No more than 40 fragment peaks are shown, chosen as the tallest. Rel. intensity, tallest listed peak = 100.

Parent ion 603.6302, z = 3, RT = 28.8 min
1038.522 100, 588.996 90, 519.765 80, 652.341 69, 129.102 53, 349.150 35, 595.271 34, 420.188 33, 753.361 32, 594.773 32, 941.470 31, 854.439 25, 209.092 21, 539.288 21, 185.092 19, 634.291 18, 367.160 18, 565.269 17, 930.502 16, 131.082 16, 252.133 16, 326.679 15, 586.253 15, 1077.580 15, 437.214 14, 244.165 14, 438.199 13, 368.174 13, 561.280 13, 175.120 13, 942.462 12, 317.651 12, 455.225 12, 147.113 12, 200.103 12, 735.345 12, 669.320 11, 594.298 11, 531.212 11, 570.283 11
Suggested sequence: QPASAQSTPSTTPHSSPK [highly likely]
Modifications: none
Calculated mass: 1807.8701 Da
Backbone bonds with an ion: 8 of 17
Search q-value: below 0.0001
From protein: Putative monooxygenase p33MONOX (KIAA1191, Q96A73)
Position in protein: 168-185
Organism: Homo sapiens
Observed mass: 1807.869 Da
Annotation:
m/z 129.102: y1-H2O
m/z 147.113: y1
m/z 185.092: PS internal
m/z 200.103: AQ internal
m/z 209.092: b2-NH3
m/z 244.165: y2
m/z 367.160: b4-NH3
m/z 437.214: b5-H2O
m/z 438.199: b5-NH3
m/z 455.225: b5
m/z 519.765: y10++
m/z 561.280: y11-H2O++
m/z 565.269: b6-H2O
m/z 570.283: y11++
m/z 652.341: y6
m/z 669.320: y13-NH3++
m/z 854.439: y8
m/z 941.470: y9
m/z 1038.522: y10

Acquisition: The study's record names Homo sapiens and Mus musculus. The proteins had been digested by trypsin. Instrument of acquisition: Q Exactive.